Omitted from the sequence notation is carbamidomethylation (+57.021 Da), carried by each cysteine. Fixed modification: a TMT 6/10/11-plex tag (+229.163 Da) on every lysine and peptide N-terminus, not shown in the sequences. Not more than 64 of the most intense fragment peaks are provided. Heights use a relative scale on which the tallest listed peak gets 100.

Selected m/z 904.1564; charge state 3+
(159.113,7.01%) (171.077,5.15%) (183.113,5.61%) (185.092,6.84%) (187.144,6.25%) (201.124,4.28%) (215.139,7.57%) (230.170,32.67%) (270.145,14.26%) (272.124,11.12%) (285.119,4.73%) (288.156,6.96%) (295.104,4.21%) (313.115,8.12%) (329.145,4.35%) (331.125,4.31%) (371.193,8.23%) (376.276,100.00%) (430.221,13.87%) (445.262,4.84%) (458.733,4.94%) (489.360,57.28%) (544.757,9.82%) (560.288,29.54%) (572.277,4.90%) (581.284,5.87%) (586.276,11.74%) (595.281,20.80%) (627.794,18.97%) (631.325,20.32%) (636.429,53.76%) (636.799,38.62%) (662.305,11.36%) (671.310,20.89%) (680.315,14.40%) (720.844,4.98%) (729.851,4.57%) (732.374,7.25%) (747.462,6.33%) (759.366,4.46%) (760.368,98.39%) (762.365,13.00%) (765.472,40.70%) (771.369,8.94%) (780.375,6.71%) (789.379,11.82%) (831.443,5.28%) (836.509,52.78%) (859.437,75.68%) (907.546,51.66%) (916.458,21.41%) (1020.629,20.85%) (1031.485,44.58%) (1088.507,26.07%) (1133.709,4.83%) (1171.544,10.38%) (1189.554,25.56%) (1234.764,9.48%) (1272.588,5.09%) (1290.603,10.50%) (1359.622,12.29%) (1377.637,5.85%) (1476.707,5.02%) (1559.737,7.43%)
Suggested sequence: SQDAEVGDGTTSVTLLAAEFLK
Confidence: secure
Modified residues: only the fixed ones; Elemental formula: C113[13C]8H198N26[15N]2O41; Precursor error: -0.2 ppm; Matched intensity: 77%; Cleavages seen: 20 of 21; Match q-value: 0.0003; From protein: T-complex protein 1 subunit eta (CCT7, Q99832); Species: Homo sapiens; Neutral mass: 2709.447 Da; Stretches of unproven order: S1-Q2
Peak assignments: y1 at 376.28 | y2 at 489.36 | y3 at 636.43 | y4 at 765.47 | y5 at 836.51 | y6 at 907.55 | y7 at 1020.63 | y8 at 1133.71 | y9 at 1234.76 | b2 at 445.26 | b3 at 560.29 | b4 at 631.33 | b5 at 760.37 | b6 at 859.44 | b7 at 916.46 | b8 at 1031.49 | b9 at 1088.51 | b10 at 1189.55 | b11 at 1290.60 | b12 at 1377.64 | b13 at 1476.71 | y4-H2O at 747.46 | b10-H2O at 1171.54 | b11-H2O at 1272.59 | b12-H2O at 1359.62 | b14-H2O at 1559.74 | a5 at 732.37 | a6 at 831.44 | internal VT-H2O at 183.11 | internal TL-CO at 187.14 | internal VT at 201.12 | internal TL at 215.14 | internal TSV-H2O at 270.15 | internal VGD at 272.12 | internal TSV at 288.16 | internal VGDG at 329.15 | internal GDGT at 331.13 | tag ion at 230.17

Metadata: Source organism: Homo sapiens. Sample details: material: lung tissue; clinical group: never-smoker lung adenocarcinoma without EGFR or ALK alteration; extract: tryptic peptides, high-pH reversed-phase fraction, global proteome; fraction: 14. Digestion: trypsin. Setup: Q Exactive, HCD.